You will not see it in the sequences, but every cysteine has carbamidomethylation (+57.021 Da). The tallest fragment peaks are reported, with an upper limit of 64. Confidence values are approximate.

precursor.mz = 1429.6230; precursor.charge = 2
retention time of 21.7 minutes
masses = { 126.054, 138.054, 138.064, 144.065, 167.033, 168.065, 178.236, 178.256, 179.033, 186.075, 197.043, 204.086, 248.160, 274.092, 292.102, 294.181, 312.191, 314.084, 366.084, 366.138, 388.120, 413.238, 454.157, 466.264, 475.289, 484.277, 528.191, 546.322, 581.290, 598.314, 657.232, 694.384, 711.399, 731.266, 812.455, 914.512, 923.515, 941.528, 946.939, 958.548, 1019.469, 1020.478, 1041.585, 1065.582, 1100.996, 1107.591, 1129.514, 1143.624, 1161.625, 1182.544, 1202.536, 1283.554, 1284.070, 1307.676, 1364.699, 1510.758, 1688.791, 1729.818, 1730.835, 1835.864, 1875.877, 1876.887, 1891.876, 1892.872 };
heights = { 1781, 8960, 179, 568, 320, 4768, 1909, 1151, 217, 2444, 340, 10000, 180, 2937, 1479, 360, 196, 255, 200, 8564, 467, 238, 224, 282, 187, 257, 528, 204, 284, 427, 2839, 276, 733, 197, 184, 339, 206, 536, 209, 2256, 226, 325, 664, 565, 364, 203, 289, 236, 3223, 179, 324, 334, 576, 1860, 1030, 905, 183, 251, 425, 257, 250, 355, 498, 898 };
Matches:
  TPLTAN(HexNAc4Hex4Fuc1NeuAc1)ITK isolated at M+2 [0.90]
Calculated monoisotopic mass: 2855.2316 Da
Explained intensity: 78%
Measured neutral mass: 2857.231 Da (M+2 peak)
Order not fixed by the main ion series: T1-L3
Labelled peaks:
ion	m/z
ox HexNAc fragment	138.05
ox HexNAc fragment	144.07
ox HexNAc-2H2O	168.07
ox HexNAc-H2O	186.08
ox HexNAc	204.09
y2	248.16
ox NeuAc-H2O	274.09
ox NeuAc	292.10
b3-H2O	294.18
b3	312.19
ox HexHexNAc	366.14
b4	413.24
b5-H2O	466.26
y4	475.29
b5	484.28
ox Hex2HexNAc	528.19
y5	546.32
b6-NH3	581.29
b6	598.31
ox HexHexNAcNeuAc	657.23
b7-NH3	694.38
b7	711.40
b8	812.46
Y0	958.55
Y1	1161.63
Y1+Fuc	1307.68
Y2	1364.70
Y2+Fuc	1510.76
Y4	1688.79

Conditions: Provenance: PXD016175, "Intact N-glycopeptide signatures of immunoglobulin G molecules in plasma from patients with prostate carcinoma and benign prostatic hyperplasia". The sample analysed here came from Homo sapiens. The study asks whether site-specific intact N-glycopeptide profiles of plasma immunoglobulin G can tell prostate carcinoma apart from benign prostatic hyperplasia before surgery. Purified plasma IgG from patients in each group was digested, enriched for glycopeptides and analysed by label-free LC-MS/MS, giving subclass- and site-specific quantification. Sample details: material: blood plasma, purified IgG; clinical group: prostate carcinoma; extract: HILIC N-glycopeptide enrichment. Proteins were cut into peptides with trypsin. The peptide ions were fragmented by HCD; the mass spectrometer was Orbitrap Fusion Lumos.